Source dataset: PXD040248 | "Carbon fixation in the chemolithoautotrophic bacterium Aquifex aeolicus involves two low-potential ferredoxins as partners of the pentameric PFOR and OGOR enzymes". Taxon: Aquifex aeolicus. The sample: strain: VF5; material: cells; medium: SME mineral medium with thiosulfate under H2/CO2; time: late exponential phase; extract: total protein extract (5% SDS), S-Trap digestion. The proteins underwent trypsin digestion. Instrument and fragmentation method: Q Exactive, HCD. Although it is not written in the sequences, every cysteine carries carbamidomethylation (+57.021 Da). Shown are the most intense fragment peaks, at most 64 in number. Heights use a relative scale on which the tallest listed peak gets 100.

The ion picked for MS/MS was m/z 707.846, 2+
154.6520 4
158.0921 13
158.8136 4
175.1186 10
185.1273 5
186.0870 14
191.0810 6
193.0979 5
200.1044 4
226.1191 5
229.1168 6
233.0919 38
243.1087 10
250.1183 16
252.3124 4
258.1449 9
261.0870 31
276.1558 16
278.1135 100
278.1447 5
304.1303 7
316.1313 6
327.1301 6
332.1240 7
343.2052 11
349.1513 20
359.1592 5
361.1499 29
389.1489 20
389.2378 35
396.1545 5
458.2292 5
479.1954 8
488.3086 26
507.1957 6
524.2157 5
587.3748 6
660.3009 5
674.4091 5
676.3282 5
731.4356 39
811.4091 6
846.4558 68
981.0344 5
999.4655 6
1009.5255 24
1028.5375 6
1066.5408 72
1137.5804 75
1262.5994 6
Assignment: YNAGYDGSVVLEK 99%
Modifications: none; Monoisotopic mass: 1413.6776 Da; Explained intensity: 73%; Cleavages seen: 10 of 12; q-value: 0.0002; Protein: Chaperonin GroEL (groEL, O67943); Residues: 456-468; Precursor neutral mass: 1413.677 Da; Residues whose order the peaks leave open: Y1-N2, E12-K13
Marked peaks: {"y2": 276.1558, "y3": 389.2378, "y4": 488.3086, "y5": 587.3748, "y6": 674.4091, "y7": 731.4356, "y8": 846.4558, "y9": 1009.5255, "y10": 1066.5408, "y11": 1137.5804, "b2": 278.1135, "b3": 349.1513, "y2-H2O": 258.1449, "b2-NH3": 261.0870, "b3-NH3": 332.1240, "b4-NH3": 389.1489, "a2": 250.1183, "internal NA-CO": 158.0921, "internal NA": 186.0870, "internal NAG": 243.1087, "internal DGSV": 359.1592}